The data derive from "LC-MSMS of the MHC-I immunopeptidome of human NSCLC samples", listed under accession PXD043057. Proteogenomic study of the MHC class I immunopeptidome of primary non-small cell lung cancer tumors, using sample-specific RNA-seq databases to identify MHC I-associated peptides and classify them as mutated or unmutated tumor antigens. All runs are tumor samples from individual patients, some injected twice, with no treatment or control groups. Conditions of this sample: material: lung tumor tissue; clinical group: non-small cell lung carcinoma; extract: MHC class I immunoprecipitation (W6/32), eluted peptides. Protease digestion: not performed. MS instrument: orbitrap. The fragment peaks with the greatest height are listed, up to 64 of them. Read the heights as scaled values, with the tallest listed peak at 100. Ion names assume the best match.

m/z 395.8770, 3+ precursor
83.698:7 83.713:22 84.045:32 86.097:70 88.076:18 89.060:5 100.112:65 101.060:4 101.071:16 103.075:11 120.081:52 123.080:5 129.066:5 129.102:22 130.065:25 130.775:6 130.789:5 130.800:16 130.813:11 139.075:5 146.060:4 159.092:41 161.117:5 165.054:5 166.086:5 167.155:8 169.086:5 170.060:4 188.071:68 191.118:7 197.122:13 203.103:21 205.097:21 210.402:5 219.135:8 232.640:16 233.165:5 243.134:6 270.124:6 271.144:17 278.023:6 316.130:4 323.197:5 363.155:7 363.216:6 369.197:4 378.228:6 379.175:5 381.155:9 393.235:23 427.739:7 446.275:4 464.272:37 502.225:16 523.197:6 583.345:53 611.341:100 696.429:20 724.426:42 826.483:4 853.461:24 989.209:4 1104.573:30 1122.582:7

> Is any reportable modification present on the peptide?
No, none.

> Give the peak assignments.
y1 205.097
b3 393.235
b3(2+) 197.122
b4 464.272
b4(2+) 232.640
b5 611.341
b6 724.426
b7 853.461
y2-17 316.130
b2-17(2+) 120.081
a5 583.345
a6 696.429
internal-LE 243.134
immonium E-18 84.045
immonium L/I 86.097
immonium Q 101.071
immonium W 159.092

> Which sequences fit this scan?
RVHAFLEQW [very strong]

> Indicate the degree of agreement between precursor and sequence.
The mass error is +0.1 ppm, as the calculated m/z is 395.8770.

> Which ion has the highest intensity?
m/z 611.341 is due to b5, that is, the first 5 residues (RVHAF), charge 1+.

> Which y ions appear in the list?
y1.